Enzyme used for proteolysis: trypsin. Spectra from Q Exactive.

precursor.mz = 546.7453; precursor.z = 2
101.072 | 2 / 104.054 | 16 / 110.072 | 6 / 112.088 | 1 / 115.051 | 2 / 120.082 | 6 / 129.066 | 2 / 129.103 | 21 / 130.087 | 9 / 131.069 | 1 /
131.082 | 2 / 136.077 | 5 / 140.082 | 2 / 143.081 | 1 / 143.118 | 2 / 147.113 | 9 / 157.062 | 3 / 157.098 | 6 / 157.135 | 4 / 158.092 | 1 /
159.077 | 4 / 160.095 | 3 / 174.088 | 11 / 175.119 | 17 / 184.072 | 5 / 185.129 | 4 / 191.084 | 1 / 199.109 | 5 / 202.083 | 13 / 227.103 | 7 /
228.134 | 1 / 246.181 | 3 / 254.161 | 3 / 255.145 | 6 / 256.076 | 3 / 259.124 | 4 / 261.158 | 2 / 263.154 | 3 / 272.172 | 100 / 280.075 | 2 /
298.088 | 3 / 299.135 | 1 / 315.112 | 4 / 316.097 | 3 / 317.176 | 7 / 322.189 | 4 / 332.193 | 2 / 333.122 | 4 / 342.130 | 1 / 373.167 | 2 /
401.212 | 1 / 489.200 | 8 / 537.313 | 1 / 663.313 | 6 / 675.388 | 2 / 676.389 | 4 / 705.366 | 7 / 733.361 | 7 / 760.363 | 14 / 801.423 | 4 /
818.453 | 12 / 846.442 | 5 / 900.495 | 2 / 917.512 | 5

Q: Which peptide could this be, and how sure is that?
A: {"NSMPEFDPR": 0.99}

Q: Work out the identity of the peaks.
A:
272.172	y2
175.119	y1
104.054	immonium M
760.363	y6
202.083	b2
174.088	a2
489.200	int(PEFD)
227.103	int(PE)
663.313	y5
255.145	y2-NH3
120.082	immonium F
184.072	b2-H2O
199.109	int(PE-CO)
259.124	y4-NH3 2+
315.112	b3-H2O
333.122	b3
316.097	b3-NH3
254.161	y2-H2O
158.092	y1-NH3
112.088	immonium R-NH3

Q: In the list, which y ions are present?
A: y1, y2, y5 and y6.

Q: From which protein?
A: NYN domain-containing protein (FUT82_03675, A0A0B7GZI4, Treponema phagedenis), residues 188 to 196.

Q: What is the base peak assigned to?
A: It is y2 at m/z 272.172: the last 2 residues (PR), charge 1+.

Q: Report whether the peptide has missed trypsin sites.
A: It has none.